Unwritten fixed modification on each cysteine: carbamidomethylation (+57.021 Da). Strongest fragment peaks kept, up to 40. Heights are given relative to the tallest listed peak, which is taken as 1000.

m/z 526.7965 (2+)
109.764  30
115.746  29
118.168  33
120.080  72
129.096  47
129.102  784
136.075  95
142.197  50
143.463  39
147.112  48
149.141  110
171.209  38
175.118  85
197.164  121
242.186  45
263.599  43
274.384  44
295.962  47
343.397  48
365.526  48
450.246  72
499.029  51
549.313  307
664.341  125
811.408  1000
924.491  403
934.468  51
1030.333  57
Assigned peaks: 120.08 is immonium F; 175.12 is y1; 242.19 is b2; 450.25 is y3; 549.31 is y4; 664.34 is y5; 811.41 is y6; 924.49 is y7
Best hit: KIFDVFQR, probability 99%
Chemical formula: C50H77N13O12 | Precursor error: -2.9 ppm | Share of listed intensity explained: 54% | Cleavages seen: 6 of 7 | Source protein: histidine kinase (Fjoh_4842, A5FAC0) | Location: 1285-1292 | Species: Flavobacterium johnsoniae | Precursor neutral mass: 1051.578 Da | Order not shown by the fragments: F6-Q7

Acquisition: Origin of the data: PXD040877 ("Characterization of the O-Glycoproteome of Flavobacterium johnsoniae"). Organism of origin: Flavobacterium johnsoniae UW101. The sample: strain: UW101; extract: SDS-PAGE gel bands, trypsin digest. The proteins underwent trypsin digestion. The experiment used Orbitrap Fusion Lumos as its mass spectrometer.